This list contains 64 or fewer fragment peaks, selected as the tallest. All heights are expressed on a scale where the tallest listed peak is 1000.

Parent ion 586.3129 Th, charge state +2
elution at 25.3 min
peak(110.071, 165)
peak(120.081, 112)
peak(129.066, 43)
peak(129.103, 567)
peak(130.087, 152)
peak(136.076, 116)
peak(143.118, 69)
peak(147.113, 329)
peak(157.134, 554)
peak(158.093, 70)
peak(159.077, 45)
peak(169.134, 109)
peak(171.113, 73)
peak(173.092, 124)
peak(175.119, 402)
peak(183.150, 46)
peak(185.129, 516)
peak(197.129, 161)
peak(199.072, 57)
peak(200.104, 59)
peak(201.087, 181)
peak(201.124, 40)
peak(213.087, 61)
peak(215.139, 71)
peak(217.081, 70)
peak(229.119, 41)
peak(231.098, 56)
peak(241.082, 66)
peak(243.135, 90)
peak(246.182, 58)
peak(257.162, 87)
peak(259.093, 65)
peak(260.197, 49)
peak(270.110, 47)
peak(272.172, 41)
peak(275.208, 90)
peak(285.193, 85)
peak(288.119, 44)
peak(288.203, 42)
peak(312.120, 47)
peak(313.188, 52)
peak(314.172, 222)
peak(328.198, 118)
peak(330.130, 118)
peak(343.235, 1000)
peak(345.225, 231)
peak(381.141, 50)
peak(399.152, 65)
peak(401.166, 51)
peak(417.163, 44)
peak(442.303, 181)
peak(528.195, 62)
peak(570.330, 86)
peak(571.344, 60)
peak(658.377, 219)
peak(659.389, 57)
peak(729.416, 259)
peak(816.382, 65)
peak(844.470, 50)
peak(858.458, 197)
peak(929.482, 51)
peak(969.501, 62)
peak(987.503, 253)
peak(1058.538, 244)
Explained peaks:
m/z 147.11: y_1+ +K
m/z 246.18: y_2+ +V
m/z 343.24: y_3+ +P
m/z 442.30: y_4+ +V
m/z 571.34: y_5+ +Q[Deamidated]
m/z 658.38: y_6+ +S
m/z 729.42: y_7+ +A
m/z 858.46: y_8+ +E
m/z 987.50: y_9+ +E
m/z 1058.54: y_10+ +A
m/z 185.13: b_2+ +IA
m/z 314.17: b_3+ +E
m/z 129.10: y_1-H2O+
m/z 130.09: y_1-NH3+
m/z 157.13: a_2+
m/z 159.08: int AS
m/z 169.13: int VP-CO
m/z 173.09: int AE-CO
m/z 197.13: int VP
m/z 199.07: int SQ[Deamidated]-H2O
m/z 201.09: int AE
m/z 201.12: int Q[Deamidated]V-CO
m/z 217.08: int SQ[Deamidated]
m/z 229.12: int Q[Deamidated]V
m/z 231.10: int EE-CO
m/z 241.08: int EE-H2O
m/z 259.09: int EE
m/z 270.11: int EAS-H2O
m/z 288.12: int EAS
m/z 312.12: int AEE-H2O
m/z 330.13: int AEE
m/z 401.17: int AEEA
m/z 417.16: int EEAS
Call: IAEEASQ[Deamidated]VPVK, 0.99
Calculated monoisotopic mass: 1170.6132 Da; Precursor error: -1.7 ppm; Explained intensity: 69%

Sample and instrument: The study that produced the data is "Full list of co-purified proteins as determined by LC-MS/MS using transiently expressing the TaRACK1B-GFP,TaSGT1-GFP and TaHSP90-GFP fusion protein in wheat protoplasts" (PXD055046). The sample was prepared from Triticum aestivum. Protoplasts harvested 16 h after transfection, lysed, immunoprecipitated on beads, glycine elution; SDS lysis, overnight trypsin digestion, C18 desalting; nanoLC (Easy nLC) Q Exactive LC-MS/MS, data-dependent acquisition. Sample details: material: protoplasts; genotype: transient expression of TaSGT1-GFP; treatment: bait TaSGT1-GFP; time: 16 h after transfection; extract: immunoprecipitation eluate. Digestion of the proteins employed trypsin. Peptide fragmentation: HCD.